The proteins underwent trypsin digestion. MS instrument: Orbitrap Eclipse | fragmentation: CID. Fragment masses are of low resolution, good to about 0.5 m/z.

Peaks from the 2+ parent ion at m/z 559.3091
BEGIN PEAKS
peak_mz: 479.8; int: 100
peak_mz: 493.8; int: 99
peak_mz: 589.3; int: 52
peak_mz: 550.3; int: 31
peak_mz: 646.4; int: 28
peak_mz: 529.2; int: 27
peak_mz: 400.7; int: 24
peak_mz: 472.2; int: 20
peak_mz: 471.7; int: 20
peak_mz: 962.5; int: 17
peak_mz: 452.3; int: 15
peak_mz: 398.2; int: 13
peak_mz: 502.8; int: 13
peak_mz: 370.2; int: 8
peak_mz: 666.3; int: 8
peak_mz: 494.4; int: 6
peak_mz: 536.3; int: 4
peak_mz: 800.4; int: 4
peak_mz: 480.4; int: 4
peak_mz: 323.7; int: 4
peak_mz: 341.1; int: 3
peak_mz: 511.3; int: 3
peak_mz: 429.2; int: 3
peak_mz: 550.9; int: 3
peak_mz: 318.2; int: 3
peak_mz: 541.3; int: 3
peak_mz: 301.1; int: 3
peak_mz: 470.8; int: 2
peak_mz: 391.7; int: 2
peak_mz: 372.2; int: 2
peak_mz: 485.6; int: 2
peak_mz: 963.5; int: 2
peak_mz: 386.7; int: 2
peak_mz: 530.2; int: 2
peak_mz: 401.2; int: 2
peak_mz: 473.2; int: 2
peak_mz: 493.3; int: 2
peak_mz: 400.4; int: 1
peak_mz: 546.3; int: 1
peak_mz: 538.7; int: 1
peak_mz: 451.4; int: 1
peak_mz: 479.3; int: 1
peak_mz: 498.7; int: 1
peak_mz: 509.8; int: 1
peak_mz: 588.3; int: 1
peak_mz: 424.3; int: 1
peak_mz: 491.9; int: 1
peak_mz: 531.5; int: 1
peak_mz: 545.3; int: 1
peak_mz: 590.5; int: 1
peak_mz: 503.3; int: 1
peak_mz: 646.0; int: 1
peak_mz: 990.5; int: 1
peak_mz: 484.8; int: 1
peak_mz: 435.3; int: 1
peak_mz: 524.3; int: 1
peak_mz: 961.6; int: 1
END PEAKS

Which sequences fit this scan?
* (+304.21)-FHGPGWL - secure

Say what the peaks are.
493.8 b6^2, 589.3 b2, 550.3 p-H2O^2, 646.4 b3, 529.2 y5, 400.7 b5^2, 472.2 y4, 452.3 b1, 666.3 y6, 800.4 b5, 511.3 y5-H2O, 318.2 y2, 301.1 y2-NH3, 372.2 b4^2, 530.2 y5 M+1, 473.2 y4 M+1, 590.5 b2 M+1

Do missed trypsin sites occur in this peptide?
None present.